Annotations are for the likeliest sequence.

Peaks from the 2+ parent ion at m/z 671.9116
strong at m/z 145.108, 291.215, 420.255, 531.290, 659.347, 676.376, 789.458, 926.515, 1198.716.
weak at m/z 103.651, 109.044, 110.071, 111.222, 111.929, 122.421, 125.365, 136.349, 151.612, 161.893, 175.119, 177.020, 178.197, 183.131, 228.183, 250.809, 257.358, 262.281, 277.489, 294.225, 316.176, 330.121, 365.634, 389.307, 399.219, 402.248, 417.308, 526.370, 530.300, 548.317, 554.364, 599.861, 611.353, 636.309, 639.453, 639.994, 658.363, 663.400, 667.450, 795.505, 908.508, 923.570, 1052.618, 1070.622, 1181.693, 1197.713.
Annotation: y1+ +K[iTRAQ4plex] = 291.215 | y2+ +E = 420.255 | y3+ +Q = 548.317 | y4+ +Q = 676.376 | y5+ +L = 789.458 | y6+ +H = 926.515 | b1+ +[iTRAQ4plex]-K[iTRAQ4plex] = 417.308 | b2+ +H = 554.364 | b3+ +L = 667.450 | b4+ +Q = 795.505 | b5+ +Q = 923.570 | b6+ +E = 1052.618 | y2-H2O+ = 402.248 | y3-H2O+ = 530.300 | y3-NH3+ = 531.290 | y4-H2O+ = 658.363 | y4-NH3+ = 659.347 | y6-H2O+ = 908.508 | a1+ = 389.307 | a2+ = 526.370 | a3+ = 639.453 | parent-NH3++ = 663.400 | immonium H = 110.071 | whole tag = 145.108
Potential peptides:
1) [iTRAQ4plex]-K[iTRAQ4plex]HLQQEK[iTRAQ4plex] [99%]
Modifications: an iTRAQ 4-plex tag on the N-terminus, an iTRAQ 4-plex tag on K1 and an iTRAQ 4-plex tag on K7; Error: -0.6 ppm; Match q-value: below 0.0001; Precursor neutral mass: 1341.809 Da; Residues whose order the peaks leave open: none

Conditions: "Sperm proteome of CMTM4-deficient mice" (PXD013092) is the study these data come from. The origin of the sample is Mus musculus. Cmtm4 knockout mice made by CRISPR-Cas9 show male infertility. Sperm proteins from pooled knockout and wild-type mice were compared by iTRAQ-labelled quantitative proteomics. Conditions of this sample: material: sperm; itraq mix: Cmtm4 knockout and wild type. The proteins had been digested by trypsin. Measurements were performed with Q Exactive as the instrument.